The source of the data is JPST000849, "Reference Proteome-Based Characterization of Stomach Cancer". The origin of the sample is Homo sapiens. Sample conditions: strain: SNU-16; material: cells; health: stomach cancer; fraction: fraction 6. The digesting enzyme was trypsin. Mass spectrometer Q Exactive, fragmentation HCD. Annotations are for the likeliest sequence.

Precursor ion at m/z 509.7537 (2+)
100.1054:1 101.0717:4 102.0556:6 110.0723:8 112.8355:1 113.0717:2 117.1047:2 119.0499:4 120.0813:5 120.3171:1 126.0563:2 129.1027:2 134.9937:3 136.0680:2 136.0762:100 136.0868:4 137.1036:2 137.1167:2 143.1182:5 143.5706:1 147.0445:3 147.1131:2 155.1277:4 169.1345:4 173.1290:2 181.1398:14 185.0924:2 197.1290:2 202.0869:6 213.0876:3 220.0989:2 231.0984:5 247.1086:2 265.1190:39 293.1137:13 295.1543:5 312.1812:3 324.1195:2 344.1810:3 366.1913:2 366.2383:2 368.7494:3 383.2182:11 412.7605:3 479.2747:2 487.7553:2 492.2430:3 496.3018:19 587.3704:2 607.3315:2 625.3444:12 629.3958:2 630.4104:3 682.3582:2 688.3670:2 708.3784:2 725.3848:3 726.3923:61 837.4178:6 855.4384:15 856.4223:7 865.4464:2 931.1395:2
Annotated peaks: 102.06: E immonium, 136.08: Y immonium, 181.14: y(1), 213.09: ET-H2O internal, 231.10: ET internal, 265.12: a(2), 293.11: b(2), 295.15: y(2)-NH3, 312.18: y(2), 344.18: TEL internal, 366.19: y(3)-NH3, 383.22: y(3), 479.27: y(4)-NH3, 496.30: y(4), 607.33: y(5)-H2O, 625.34: y(5), 708.38: y(6)-H2O, 726.39: y(6), 837.42: y(7)-H2O, 855.44: y(7)
Candidates: {"YETELAMR(+6.02)": "very strong, 99%"}
Modified residues: a heavy SILAC label on R8
Molecular formula: C37[13C]6H69N11O15S
Bonds covered: 7 of 7
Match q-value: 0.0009
From protein: Keratin, type I cytoskeletal 18 (KRT18, P05783)
Taxon: Homo sapiens
Residues whose order the peaks leave open: none